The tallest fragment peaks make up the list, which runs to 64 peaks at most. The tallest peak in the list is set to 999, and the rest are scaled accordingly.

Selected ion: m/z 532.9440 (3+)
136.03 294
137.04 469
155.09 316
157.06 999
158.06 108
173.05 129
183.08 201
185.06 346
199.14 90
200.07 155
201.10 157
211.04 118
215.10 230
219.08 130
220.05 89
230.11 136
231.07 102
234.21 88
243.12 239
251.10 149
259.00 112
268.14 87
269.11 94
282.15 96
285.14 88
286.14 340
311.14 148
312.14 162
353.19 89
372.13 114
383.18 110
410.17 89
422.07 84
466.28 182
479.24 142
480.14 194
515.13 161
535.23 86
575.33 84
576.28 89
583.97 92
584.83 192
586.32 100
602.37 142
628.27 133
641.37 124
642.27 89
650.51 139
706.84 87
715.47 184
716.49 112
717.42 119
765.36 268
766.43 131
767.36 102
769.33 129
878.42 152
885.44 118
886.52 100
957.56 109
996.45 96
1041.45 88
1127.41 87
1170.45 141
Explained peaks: y1 = 155.09 | y2 = 286.14 | y3²⁺ = 201.10 | y4 = 515.13 | y5 = 628.27 | y6 = 765.36 | y7 = 878.42 | y8 = 1041.45 | y9 = 1170.45 | y10²⁺ = 650.51 | y11²⁺ = 706.84 | b2 = 185.06 | y1-H2O = 137.04 | y2-H2O = 268.14 | y2-NH3 = 269.11 | a2 = 157.06 | y6²⁺ or y3-H2O = 383.18 | imm Y = 136.03 | y6 isotope = 766.43
Peptide: AIIEEYLHLNDMK[Label:13C(6)15N(2)]
Match confidence: 0.99
Other candidates: none
Modified residues: a heavy SILAC label on K13; Chemical formula: C65[13C]6H113N15[15N]2O22S; Calculated mass: 1595.8109 Da; Precursor error: -0.4 ppm; Share of listed intensity explained: 45%; Cleavages seen: 11 of 12; Precursor neutral mass: 1595.810 Da; Stretches of unproven order: A1-I2

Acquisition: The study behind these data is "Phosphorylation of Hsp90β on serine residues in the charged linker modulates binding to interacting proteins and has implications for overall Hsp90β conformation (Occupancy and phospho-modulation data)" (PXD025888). Taxonomy: Homo sapiens. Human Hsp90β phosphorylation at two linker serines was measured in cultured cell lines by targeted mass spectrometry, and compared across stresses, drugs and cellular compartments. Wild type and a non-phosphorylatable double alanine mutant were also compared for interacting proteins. Which instrument? Orbitrap Fusion. Fragment masses are of low resolution, good to about 0.5 m/z.